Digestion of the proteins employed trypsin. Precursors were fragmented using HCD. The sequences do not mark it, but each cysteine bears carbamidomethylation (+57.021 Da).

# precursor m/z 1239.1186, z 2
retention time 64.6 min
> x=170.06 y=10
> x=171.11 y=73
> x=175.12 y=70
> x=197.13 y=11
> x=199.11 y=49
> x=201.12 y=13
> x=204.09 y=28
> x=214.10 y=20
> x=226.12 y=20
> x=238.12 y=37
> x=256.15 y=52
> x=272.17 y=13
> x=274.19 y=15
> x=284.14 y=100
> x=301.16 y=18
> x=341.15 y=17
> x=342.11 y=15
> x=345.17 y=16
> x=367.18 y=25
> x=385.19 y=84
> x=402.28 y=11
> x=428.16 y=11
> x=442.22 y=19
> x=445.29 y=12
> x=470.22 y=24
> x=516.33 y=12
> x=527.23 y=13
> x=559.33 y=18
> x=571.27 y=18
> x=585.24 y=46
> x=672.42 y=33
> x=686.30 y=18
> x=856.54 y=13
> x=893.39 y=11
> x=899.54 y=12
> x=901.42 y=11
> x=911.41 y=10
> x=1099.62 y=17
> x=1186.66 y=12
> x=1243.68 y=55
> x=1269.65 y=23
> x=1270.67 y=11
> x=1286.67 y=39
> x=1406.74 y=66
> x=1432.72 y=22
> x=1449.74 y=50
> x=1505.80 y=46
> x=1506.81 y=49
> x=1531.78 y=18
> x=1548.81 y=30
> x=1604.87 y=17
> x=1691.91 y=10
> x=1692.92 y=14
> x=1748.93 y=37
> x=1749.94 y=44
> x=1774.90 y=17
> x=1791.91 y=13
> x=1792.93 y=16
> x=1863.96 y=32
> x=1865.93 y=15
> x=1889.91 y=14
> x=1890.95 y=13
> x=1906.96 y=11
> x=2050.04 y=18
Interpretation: unassigned